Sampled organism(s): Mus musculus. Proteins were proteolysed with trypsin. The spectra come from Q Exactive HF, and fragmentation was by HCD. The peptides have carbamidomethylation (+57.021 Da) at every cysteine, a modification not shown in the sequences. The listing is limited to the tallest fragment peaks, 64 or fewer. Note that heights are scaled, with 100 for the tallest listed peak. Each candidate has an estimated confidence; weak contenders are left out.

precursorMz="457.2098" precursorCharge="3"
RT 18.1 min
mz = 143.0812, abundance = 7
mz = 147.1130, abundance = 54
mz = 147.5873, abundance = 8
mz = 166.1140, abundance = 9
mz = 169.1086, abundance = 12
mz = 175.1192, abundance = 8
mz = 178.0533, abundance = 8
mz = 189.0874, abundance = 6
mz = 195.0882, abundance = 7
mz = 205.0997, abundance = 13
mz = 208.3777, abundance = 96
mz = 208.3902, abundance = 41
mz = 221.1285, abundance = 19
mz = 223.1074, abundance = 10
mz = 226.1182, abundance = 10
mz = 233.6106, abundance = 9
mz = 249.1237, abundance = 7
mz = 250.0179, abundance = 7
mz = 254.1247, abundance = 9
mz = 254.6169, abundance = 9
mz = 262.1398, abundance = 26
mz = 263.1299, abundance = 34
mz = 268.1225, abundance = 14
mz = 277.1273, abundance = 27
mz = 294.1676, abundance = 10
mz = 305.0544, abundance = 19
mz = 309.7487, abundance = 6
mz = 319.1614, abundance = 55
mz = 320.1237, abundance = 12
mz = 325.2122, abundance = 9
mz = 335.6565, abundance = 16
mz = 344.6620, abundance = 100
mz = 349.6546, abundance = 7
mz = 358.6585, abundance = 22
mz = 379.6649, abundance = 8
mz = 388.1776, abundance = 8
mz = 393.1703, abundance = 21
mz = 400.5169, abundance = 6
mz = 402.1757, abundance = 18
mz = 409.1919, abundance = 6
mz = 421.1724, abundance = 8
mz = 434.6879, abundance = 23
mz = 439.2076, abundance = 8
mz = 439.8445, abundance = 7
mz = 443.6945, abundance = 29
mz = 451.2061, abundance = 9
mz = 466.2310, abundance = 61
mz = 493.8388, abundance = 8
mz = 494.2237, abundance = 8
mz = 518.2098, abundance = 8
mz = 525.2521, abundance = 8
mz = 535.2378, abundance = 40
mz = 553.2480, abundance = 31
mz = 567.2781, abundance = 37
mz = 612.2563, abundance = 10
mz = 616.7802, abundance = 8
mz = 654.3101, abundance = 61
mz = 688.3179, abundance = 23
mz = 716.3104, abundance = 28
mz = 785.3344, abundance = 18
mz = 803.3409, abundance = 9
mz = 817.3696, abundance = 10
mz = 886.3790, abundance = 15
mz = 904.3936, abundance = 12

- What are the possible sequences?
  1. HRDGSYSTFGDK [confident]

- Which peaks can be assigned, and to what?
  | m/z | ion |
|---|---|
| 654.3101 | y(6) |
| 466.2310 | y(4) |
| 319.1614 | y(3) |
| 147.1130 | y(1) |
| 535.2378 | b(5)-H2O |
| 567.2781 | y(5) |
| 553.2480 | b(5) |
| 443.6945 | b(8)-H2O^2 |
| 716.3104 | b(6) |
| 277.1273 | b(5)^2 |
| 262.1398 | y(2) |
| 688.3179 | a(6) |
| 358.6585 | b(6)^2 |
| 393.1703 | b(7)-H2O^2 |
| 221.1285 | internal TF-CO |
| 785.3344 | b(7)-H2O |
| 402.1757 | b(7)^2 |
| 886.3790 | b(8)-H2O |
| 268.1225 | b(5)-H2O^2 |
| 205.0997 | b(3)^2 |
| 904.3936 | b(8) |
| 320.1237 | internal FGD |
| 612.2563 | b(11)^2 |
| 817.3696 | y(7) |
| 294.1676 | b(2) |
| 803.3409 | b(7) |
| 451.2061 | parent-H2O^3 |
| 233.6106 | b(4)^2 |
| 147.5873 | b(2)^2 |
| 616.7802 | y(11)^2 |
| 525.2521 | a(5) |
| 421.1724 | internal TFGD |
| 349.6546 | b(6)-H2O^2 |
| 249.1237 | internal TF |
| 409.1919 | b(3) |
| 189.0874 | internal ST |

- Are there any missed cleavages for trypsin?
  Missed after R2; count 1.

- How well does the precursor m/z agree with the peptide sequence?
  By calculation the m/z is 457.2092, which means an error of +1.3 ppm.